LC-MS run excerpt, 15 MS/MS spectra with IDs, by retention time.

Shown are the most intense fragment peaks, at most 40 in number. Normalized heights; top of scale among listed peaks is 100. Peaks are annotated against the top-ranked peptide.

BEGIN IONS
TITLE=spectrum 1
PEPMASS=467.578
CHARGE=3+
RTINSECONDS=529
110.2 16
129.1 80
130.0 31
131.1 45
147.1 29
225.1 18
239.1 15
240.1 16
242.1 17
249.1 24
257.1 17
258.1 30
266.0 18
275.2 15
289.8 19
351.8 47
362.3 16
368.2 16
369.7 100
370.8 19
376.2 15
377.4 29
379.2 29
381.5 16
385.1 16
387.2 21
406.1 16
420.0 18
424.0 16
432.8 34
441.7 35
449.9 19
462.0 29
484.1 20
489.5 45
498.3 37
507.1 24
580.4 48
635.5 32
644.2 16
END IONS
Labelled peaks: 147.1 is y1, 275.2 is y2, 406.1 is y3, 580.4 is y9++, 242.1 is b2, 507.1 is b4, 441.7 is b7++, 498.3 is b8++, 129.1 is y1-H2O, 257.1 is y2-H2O, 225.1 is b2-NH3, 432.8 is b7-H2O++, 379.2 is b3 or y6++, 644.2 is b5 or y10++, 110.2 is imm. H
Peptide matches:
1. LQHQHHTLMQK - very strong
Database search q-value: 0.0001; Protein match: LD41464p (Dmel\CG17002, Q7JQT8); Organism: Drosophila melanogaster

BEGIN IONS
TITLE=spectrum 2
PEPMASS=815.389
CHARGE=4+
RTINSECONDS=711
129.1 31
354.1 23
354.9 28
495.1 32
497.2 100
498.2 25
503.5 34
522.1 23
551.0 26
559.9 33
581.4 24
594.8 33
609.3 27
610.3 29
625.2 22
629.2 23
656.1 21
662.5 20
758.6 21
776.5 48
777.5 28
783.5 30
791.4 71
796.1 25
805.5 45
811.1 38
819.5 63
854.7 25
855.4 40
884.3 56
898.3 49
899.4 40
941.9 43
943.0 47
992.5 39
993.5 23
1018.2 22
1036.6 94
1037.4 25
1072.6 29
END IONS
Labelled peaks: 497.2 is y4, 625.2 is y5, 898.3 is y19++, 941.9 is y20++, 992.5 is y21++, 796.1 is y25+++, 884.3 is y28+++, 609.3 is b6, 354.1 is b7++, 495.1 is b10++, 594.8 is b12++, 581.4 is y11++ or a6, 819.5 is y17++ or y26+++, 854.7 is y18++ or b18++, 811.1 is prec-H2O++++, 498.2 is y4 13C
Peptide matches:
1. SPQKPAPPADQASTSSASTSGSGSGSSSMQPPKR - strong
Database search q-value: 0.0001; Protein match: Polycomb protein Su(z)12 (Su(z)12, Q9NJG9); Organism: Drosophila melanogaster

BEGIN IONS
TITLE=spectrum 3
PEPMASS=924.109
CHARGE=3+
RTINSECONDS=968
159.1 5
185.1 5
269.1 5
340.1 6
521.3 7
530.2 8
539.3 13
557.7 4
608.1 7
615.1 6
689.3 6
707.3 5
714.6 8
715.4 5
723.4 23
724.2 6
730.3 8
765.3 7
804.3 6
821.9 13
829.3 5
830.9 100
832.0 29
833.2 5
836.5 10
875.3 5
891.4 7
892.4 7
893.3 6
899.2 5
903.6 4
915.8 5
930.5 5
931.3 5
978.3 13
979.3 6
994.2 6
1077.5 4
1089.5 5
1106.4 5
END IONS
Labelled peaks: 804.3 is y7, 891.4 is y8, 978.3 is y9, 1106.4 is y10, 723.4 is y14++, 185.1 is b2, 521.3 is b5, 608.1 is b6, 707.3 is b7, 836.5 is b8, 994.2 is b10, 689.3 is b7-H2O, 875.3 is b9-H2O, 1077.5 is b11-H2O, 539.3 is b11-H2O++, 714.6 is y14-H2O++ or y14-NH3++, 979.3 is y9 13C
Peptide matches:
1. ALQHASVEGTTETPGNAQSSTNDDVIK - strong
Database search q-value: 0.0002; Protein match: Protein MBD-R2 (MBD-R2, Q9VGA4); Organism: Drosophila melanogaster

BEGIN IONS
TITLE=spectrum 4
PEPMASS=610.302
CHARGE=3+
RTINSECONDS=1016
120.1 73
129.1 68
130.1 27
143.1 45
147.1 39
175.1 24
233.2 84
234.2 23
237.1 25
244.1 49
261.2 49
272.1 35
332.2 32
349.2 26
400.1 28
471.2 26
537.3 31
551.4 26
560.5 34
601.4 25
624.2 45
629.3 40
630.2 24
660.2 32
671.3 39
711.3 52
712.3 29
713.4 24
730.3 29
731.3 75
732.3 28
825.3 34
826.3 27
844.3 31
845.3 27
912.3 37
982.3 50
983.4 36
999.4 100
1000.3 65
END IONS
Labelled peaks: 147.1 is y1, 349.2 is y3, 175.1 is y3++, 537.3 is y5, 624.2 is y6, 711.3 is y7, 825.3 is y8, 912.3 is y9, 999.4 is y10, 261.2 is b2, 332.2 is b3, 660.2 is b6, 731.3 is b7, 129.1 is y1-H2O, 233.2 is a2, 120.1 is imm. F, 712.3 is y7 13C, 732.3 is b7 13C, 1000.3 is y10 13C
Peptide matches:
1. LFAAEQAVSSNSSSTTTK - very strong
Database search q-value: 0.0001; Protein match: SD08724p (cindr, Q7YU85); Organism: Drosophila melanogaster

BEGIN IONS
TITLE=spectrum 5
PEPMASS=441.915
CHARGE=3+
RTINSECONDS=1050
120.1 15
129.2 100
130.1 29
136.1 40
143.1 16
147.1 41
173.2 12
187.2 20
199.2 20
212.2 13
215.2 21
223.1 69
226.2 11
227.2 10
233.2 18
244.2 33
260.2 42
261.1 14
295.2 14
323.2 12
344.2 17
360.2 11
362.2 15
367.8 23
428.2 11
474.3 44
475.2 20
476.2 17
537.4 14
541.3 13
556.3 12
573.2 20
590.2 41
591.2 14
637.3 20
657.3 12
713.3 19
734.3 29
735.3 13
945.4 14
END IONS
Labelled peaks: 147.1 is y1, 260.2 is y2, 187.2 is y3++, 474.3 is y4, 637.3 is y5, 734.3 is y6, 367.8 is y6++, 945.4 is y8, 537.4 is y9++, 590.2 is b5, 344.2 is b6++, 362.2 is b3-NH3, 223.1 is a2, 136.1 is imm. Y, 591.2 is b5 13C, 735.3 is y6 13C
Peptide matches:
1. SYKPNPYTILK - very strong
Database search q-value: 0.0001; Protein match: LD46502p (qkr58E-3, Q95TJ8); Organism: Drosophila melanogaster

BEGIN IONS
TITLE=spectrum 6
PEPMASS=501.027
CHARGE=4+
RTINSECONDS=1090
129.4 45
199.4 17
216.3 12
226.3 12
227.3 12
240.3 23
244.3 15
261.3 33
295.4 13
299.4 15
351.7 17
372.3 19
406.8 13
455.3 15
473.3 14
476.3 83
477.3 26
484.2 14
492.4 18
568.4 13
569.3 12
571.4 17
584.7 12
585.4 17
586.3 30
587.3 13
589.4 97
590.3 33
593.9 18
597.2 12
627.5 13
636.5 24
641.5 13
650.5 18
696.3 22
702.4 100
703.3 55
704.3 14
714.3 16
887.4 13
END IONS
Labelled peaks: 261.3 is y2, 476.3 is y4, 589.4 is y5, 295.4 is y5++, 702.4 is y6, 351.7 is y6++, 714.3 is b6, 593.9 is b10++, 650.5 is b11++, 484.2 is b4-H2O, 597.2 is b5-H2O, 696.3 is b6-H2O, 641.5 is b11-H2O++, 571.4 is y5-H2O or y10-H2O++, 477.3 is y4 13C, 590.3 is y5 13C, 703.3 is y6 13C
Peptide matches:
1. EKEDLVKQDTLILSQNK - strong
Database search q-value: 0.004; Protein match: FACT complex subunit spt16 (dre4, Q8IRG6); Organism: Drosophila melanogaster

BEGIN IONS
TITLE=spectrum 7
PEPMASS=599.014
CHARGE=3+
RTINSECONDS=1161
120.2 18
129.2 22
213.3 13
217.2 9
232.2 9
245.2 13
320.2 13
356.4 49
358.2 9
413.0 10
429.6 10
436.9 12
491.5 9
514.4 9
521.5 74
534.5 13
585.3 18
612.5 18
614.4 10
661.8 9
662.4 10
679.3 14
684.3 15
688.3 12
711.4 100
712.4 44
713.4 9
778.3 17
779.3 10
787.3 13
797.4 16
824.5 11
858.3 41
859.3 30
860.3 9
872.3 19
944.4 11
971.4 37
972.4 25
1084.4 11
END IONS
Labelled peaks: 614.4 is y5, 711.4 is y6, 356.4 is y6++, 824.5 is y7, 688.3 is b5, 787.3 is b6, 858.3 is b7, 429.6 is b7++, 971.4 is b8, 1084.4 is b9, 413.0 is y7++ or y11+++, 712.4 is y6 13C, 972.4 is b8 13C
Peptide matches:
1. RIC(cam)EEVAIIPTKPLR - strong
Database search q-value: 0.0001; Protein match: Small ribosomal subunit protein eS17 (RpS17, P17704); Organism: Drosophila melanogaster

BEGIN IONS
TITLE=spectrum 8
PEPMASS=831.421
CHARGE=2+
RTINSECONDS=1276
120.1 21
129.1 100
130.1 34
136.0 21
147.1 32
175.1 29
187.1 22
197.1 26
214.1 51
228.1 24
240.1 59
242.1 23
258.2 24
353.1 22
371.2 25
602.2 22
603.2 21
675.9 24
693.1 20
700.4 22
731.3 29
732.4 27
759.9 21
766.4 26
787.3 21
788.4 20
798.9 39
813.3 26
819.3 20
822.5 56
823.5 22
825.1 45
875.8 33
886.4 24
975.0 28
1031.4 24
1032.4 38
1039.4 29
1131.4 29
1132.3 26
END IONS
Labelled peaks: 175.1 is y1, 787.3 is y6, 886.4 is y7, 1131.4 is y9, 258.2 is b2, 371.2 is b3, 240.1 is b2-H2O, 353.1 is b3-H2O, 822.5 is prec-H2O++, 1132.3 is y9 13C
Peptide matches:
1. EKLC(cam)MNVEQEIIR - very strong
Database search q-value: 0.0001

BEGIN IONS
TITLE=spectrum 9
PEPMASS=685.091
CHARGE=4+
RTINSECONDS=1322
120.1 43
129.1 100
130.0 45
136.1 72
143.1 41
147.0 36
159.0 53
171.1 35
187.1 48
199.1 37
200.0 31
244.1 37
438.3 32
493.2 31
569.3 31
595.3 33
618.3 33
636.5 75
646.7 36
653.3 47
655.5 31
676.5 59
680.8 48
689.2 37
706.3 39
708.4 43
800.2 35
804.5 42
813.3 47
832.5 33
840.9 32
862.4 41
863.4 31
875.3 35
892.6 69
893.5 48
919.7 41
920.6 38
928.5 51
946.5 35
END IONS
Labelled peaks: 147.0 is y1, 244.1 is y2, 875.3 is y8, 813.3 is y14++, 862.4 is y15++, 800.2 is b9, 129.1 is y1-H2O, 680.8 is prec-H2O++++, 120.1 is imm. F
Peptide matches:
1. QAQDTAGAGVDVEIKLEHPADFSNPK - strong
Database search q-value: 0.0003; Protein match: Paired amphipathic helix protein Sin3a (Sin3A, A0A0B4K765); Organism: Drosophila melanogaster

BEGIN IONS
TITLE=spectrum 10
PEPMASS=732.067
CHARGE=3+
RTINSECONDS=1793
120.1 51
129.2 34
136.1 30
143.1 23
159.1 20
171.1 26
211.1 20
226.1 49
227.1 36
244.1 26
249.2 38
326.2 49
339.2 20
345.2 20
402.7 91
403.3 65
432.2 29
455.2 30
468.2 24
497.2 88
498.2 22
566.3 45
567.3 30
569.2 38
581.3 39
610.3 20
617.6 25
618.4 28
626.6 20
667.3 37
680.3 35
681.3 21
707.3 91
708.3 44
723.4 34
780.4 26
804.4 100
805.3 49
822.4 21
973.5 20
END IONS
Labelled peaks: 497.2 is y4, 249.2 is y4++, 707.3 is y6, 804.4 is y7, 143.1 is b2, 723.4 is b7, 822.4 is b8, 610.3 is y5 or b6, 498.2 is y4 13C, 708.3 is y6 13C, 805.3 is y7 13C
Peptide matches:
1. AAPQLEIVPLDENPPLPPQR - strong
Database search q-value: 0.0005; Protein match: Ribosome biogenesis protein BRX1 homolog (CG11583, Q9VZE6); Organism: Drosophila melanogaster

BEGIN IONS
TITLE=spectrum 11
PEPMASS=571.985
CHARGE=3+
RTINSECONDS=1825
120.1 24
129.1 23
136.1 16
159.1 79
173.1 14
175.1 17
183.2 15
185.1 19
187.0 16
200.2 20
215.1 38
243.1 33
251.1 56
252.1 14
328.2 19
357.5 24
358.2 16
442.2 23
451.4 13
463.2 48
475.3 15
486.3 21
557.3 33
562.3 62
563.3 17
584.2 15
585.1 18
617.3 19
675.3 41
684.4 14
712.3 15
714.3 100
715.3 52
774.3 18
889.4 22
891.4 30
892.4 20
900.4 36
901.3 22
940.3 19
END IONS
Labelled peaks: 463.2 is y4, 562.3 is y5, 675.3 is y6, 774.3 is y7, 889.4 is y8, 712.3 is b7, 940.3 is b9, 617.3 is b12-H2O++, 328.2 is a4, 129.1 is y1-H2O or b3++, 563.3 is y5 13C
Peptide matches:
1. AQGVLENLDVLVSQTK - strong
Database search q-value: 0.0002; Protein match: Signal recognition particle subunit SRP68 (Srp68, Q9VSS2); Organism: Drosophila melanogaster

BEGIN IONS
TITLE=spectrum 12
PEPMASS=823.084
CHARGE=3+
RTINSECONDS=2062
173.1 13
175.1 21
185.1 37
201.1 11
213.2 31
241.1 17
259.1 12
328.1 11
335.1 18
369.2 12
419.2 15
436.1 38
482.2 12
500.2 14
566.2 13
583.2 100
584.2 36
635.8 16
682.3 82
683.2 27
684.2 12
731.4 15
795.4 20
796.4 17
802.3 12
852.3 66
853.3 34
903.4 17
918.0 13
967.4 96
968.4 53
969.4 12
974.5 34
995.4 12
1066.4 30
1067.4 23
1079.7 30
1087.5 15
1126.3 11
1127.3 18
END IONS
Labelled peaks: 175.1 is y1, 335.1 is y2, 436.1 is y3, 583.2 is y4, 682.3 is y5, 795.4 is y6, 852.3 is y7, 967.4 is y8, 1066.4 is y9, 213.2 is b2, 500.2 is b5, 419.2 is y3-NH3, 566.2 is y4-NH3, 369.2 is b4-H2O, 482.2 is b5-H2O, 635.8 is b13-H2O++, 185.1 is a2, 584.2 is y4 13C, 683.2 is y5 13C, 853.3 is y7 13C, 968.4 is y8 13C, 1067.4 is y9 13C
Peptide matches:
1. VISSLGGTVEDTELVDGLVFTC(cam)R - very strong
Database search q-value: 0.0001; Protein match: T-complex protein 1 subunit delta (CCT4, Q9VK69); Organism: Drosophila melanogaster

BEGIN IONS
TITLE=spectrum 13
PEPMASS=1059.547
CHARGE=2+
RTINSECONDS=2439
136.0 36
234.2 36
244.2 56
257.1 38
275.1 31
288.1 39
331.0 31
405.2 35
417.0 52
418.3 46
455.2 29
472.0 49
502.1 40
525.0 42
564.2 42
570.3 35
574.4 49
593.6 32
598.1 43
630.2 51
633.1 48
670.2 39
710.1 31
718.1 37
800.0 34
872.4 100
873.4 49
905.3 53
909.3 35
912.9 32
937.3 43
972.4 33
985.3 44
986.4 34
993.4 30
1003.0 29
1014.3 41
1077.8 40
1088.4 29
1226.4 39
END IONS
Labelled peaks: 275.1 is y2, 502.1 is y4, 630.2 is y5, 872.4 is y7, 985.3 is y8, 1226.4 is y10, 417.0 is b3, 564.2 is b4, 257.1 is y2-H2O, 633.1 is b5-H2O, 873.4 is y7 13C, 986.4 is y8 13C
Peptide matches:
1. (ac)-MENFSLQQLIELQNIQK - very strong
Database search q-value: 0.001

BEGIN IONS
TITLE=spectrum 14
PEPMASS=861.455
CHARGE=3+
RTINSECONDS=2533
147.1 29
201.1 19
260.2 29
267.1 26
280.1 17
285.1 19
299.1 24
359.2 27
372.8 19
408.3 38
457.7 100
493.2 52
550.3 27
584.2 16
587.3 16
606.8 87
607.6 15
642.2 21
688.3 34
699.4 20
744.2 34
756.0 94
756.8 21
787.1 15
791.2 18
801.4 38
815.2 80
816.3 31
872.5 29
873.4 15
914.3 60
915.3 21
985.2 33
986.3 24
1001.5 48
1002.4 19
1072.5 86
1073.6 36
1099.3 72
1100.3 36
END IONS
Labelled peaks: 147.1 is y1, 260.2 is y2, 359.2 is y3, 587.3 is y5, 688.3 is y6, 801.4 is y7, 872.5 is y8, 1001.5 is y9, 1072.5 is y10, 267.1 is b2, 744.2 is b7, 372.8 is b7++, 815.2 is b8, 408.3 is b8++, 914.3 is b9, 457.7 is b9++, 985.2 is b10, 493.2 is b10++, 1099.3 is b11, 550.3 is b11++, 606.8 is b12++, 642.2 is b13++, 699.4 is b14++, 756.0 is b15++, 791.2 is b16++, 816.3 is b8 13C, 873.4 is y8 13C, 915.3 is b9 13C, 986.3 is b10 13C, 1002.4 is y9 13C, 1073.6 is y10 13C, 1100.3 is b11 13C
Peptide matches:
1. HEEGGYAAVANIANLAEALTDIVIK - very strong
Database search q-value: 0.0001; Protein match: DREF transcription factor (Dref, O96083); Organism: Drosophila melanogaster

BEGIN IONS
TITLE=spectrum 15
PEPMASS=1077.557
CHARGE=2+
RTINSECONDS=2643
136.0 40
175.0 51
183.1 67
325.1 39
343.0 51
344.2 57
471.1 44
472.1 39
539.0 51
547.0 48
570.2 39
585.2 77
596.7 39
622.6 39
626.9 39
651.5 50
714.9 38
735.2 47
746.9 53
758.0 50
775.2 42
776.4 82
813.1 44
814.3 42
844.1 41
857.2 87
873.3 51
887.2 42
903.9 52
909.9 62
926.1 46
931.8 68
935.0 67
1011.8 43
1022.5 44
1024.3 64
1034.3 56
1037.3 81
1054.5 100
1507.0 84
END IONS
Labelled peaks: 175.0 is y1, 343.0 is y3, 471.1 is y4, 1054.5 is y9, 887.2 is b7, 325.1 is y3-H2O
Peptide matches:
1. (ac)-MLPFVQENVPEMLLQPAR - strong
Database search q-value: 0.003

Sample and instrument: The study's record names Drosophila melanogaster and Homo sapiens. Recorded for this sample: strain: S2. Proteolysis was carried out with trypsin. These spectra were measured on Orbitrap Fusion. Fragment tolerance: 0.5 m/z.